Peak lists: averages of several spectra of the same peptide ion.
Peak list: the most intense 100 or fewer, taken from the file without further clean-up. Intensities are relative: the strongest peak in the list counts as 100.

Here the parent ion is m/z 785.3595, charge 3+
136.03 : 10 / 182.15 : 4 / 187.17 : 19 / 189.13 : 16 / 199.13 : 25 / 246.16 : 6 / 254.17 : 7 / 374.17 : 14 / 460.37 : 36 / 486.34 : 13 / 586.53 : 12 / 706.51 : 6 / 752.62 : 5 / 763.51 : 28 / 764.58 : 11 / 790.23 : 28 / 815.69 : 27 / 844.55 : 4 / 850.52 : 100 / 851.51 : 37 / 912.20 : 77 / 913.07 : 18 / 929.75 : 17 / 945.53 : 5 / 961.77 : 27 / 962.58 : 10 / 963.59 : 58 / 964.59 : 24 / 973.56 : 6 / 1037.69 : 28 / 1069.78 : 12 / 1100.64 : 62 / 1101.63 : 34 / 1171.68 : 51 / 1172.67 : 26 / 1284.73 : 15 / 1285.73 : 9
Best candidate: ESTDVEDM[Oxidation]FLAHISGMDTLAR, firm, 99%
Modifications: oxidation on M8
Molecular formula: C98H156N26O37S2
Matched intensity: 79%
Cleavages seen: 13 of 20
Stretches of unproven order: E1-S2, T3-D4, E6-D7, M8-F9, M16-D17, T18-L19, A20-R21
Assignments:
mz,ion
189.13,a2
199.13,b2-18
246.16,y2
460.37,y4
586.53,y11^2
706.51,y6
763.51,y7
764.58,y7 isotope
790.23,y14^2
850.52,y8
851.51,y8 isotope
912.20,y16^2
945.53,y9-18
961.77,y17^2
963.59,y9
964.59,y9 isotope
1069.78,y19^2
1100.64,y10
1101.63,y10 isotope
1171.68,y11
1172.67,y11 isotope
1284.73,y12
1285.73,y12 isotope

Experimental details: The sample material stems from Zea mays. MS/MS fragmentation: HCD. Low-resolution MS/MS; allow 0.5 m/z on fragment masses.